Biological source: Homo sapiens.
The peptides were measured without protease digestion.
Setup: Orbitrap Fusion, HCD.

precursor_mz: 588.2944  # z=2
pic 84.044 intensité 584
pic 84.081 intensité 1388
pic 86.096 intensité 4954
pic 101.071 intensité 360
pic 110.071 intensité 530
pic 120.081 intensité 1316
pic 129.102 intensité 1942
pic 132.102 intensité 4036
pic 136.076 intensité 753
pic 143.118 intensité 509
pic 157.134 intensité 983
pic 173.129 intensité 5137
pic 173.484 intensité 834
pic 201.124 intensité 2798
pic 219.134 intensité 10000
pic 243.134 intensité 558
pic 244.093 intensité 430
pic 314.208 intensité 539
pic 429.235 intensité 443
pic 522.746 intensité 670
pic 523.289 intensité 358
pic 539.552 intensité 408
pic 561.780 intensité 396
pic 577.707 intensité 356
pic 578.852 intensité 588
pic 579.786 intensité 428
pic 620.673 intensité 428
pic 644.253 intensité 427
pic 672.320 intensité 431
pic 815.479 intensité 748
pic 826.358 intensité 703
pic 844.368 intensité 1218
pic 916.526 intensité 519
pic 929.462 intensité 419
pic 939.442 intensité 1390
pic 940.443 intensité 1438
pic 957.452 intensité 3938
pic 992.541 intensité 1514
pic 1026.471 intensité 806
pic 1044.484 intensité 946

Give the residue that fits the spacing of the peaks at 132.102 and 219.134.
The gap amounts to 87.032; the matching residue is serine (S) at residue mass 87.032.

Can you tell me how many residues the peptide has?
11 residues in total.

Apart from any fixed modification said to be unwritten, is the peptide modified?
Nope.

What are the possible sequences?
SLLDDQDGISL (99%)

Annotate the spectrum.
132.102 [y1], 219.134 [y2], 201.124 [b2], 314.208 [b3], 429.235 [b4], 672.320 [b6], 844.368 [b8], 957.452 [b9], 1044.484 [b10], 826.358 [b8-H2O], 939.442 [b9-H2O], 1026.471 [b10-H2O], 173.129 [a2], 929.462 [a9], 579.786 [precursor-NH3(2+)], 244.093 [int(DQ)], 84.044 [immonium Q-NH3], 86.096 [immonium L/I], 101.071 [immonium Q], 940.443 [b9-H2O+i]